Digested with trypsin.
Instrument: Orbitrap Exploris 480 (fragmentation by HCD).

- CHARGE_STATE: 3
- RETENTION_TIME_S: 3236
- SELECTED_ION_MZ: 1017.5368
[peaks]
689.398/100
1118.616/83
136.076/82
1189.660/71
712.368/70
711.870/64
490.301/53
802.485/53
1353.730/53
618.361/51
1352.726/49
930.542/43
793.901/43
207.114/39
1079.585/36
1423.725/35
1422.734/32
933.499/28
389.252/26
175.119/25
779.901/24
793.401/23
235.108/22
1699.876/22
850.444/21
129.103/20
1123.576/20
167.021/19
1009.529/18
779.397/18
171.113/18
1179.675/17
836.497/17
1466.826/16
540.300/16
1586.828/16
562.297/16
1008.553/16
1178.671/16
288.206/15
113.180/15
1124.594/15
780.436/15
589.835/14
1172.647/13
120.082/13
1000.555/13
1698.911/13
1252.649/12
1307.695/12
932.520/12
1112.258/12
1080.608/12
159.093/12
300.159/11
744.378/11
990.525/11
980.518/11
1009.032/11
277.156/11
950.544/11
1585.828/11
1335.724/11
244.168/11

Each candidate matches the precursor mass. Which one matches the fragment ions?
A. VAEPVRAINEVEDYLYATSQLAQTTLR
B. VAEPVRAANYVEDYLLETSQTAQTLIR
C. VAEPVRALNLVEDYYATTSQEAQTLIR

Best fit: A
Matched ions (b and y): 23 for A, 8 for B and 6 for C.

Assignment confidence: secure
Peak identities:
immonium Y 136.076
b2 171.113
y1 175.119
internal-YA-CO 207.114
internal-YA 235.108
internal-YL 277.156
y2 288.206
b3 300.159
y3 389.252
y4 490.301
b10++ 540.300
b11++ 589.835
y5 618.361
y6 689.398
b13++ 711.870
b13++ isotope 712.368
b14++ 793.401
b14++ isotope 793.901
y7 802.485
b8 836.497
y8 930.542
b9 950.544
y9-NH3 1000.555
b10 1079.585
y10 1118.616
y11-NH3 1172.647
b11 1178.671
b11 isotope 1179.675
y11 1189.660
b12 1307.695
y12 1352.726
y12 isotope 1353.730
b13 1422.734